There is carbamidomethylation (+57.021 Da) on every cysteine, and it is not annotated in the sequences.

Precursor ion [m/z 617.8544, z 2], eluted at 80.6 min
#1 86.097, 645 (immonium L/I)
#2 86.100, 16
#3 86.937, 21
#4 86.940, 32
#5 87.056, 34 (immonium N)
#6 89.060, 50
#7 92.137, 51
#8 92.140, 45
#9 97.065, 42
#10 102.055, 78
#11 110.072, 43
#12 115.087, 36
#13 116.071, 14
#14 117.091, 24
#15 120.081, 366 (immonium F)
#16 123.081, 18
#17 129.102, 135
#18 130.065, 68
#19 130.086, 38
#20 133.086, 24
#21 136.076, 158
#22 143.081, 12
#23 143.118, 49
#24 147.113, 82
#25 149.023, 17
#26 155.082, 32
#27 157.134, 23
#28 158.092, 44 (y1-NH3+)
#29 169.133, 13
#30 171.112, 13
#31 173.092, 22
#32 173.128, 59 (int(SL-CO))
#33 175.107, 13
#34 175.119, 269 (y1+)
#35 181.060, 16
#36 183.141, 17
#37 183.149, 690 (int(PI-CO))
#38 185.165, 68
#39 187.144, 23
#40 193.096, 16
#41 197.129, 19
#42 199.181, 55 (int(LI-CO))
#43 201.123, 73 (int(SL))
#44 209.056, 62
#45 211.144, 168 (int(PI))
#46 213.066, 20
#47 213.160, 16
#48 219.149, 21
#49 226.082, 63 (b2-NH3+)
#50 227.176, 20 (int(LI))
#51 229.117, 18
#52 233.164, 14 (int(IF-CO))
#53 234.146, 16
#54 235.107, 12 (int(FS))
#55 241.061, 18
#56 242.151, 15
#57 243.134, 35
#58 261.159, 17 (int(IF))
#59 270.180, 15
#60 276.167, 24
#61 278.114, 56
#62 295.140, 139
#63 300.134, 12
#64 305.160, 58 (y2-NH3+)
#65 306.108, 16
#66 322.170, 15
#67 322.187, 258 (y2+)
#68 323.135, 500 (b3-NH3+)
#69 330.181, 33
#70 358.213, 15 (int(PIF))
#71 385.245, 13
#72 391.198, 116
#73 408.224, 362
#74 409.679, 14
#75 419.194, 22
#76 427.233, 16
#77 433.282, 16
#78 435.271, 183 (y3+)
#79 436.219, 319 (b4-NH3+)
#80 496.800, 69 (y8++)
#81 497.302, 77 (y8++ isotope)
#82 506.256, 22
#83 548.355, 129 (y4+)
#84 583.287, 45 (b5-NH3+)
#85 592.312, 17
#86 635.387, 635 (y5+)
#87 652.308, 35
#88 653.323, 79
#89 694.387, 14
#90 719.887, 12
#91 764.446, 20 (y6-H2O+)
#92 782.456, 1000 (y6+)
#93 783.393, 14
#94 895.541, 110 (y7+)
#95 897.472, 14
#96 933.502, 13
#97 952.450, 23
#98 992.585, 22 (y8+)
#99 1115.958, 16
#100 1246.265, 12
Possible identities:
- QNPIFSLIFR	high
Molecular formula: C59H91N15O14
Theoretical neutral mass: 1233.6870 Da
Precursor error: +5.9 ppm
Cleavages seen: 8 of 9
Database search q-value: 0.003
Observed mass: 1233.694 Da

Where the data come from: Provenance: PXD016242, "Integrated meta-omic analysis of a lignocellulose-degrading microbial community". Sample details: organism: SEM1b microbial consortium (Ruminiclostridium thermocellum, Coprothermobacter proteolyticus, Methanothermobacter thermautotrophicus and others); material: cells from culture; medium: spruce cellulose medium; time: 23 h. Digest: trypsin. Instrument: Q Exactive; fragmentation: HCD.